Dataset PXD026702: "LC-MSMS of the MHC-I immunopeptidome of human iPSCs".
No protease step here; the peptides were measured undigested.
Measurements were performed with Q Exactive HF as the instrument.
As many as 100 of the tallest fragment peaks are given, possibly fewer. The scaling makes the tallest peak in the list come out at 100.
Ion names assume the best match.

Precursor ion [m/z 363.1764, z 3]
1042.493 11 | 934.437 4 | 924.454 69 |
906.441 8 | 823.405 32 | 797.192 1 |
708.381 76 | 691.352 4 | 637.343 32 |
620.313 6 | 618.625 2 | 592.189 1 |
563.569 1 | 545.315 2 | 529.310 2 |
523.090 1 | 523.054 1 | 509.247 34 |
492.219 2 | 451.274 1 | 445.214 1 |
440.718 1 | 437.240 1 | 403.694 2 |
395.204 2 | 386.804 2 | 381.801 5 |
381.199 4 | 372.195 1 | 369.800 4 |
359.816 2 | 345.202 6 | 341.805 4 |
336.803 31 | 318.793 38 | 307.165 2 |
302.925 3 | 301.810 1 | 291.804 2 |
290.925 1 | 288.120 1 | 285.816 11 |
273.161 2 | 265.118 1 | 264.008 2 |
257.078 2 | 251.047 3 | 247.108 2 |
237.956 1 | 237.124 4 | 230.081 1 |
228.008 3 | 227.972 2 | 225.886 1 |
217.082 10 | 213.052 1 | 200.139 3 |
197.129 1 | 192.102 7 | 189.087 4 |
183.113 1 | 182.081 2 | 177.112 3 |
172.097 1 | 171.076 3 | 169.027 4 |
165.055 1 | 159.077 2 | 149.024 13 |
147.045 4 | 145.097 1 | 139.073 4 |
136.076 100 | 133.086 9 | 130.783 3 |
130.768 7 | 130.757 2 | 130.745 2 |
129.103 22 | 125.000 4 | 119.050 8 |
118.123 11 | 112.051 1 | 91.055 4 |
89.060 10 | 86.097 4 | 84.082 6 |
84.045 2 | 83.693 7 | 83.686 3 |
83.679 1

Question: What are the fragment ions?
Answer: 84.082 immonium K-NH3, 136.076 immonium Y, 182.081 y1, 189.087 internal TD-CO, 200.139 internal AK, 217.082 internal TD, 237.124 a2, 247.108 b2-H2O, 265.118 b2, 288.120 internal TDA, 395.204 y3, 403.694 y7-NH3^2, 445.214 b8-NH3^2, 492.219 y4-NH3, 509.247 y4, 620.313 y5-NH3, 637.343 y5, 691.352 y6-NH3, 708.381 y6, 823.405 y7, 906.441 b8, 924.454 y8

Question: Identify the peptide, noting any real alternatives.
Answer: YTDAKNRGY
Confidence in the match: 0.99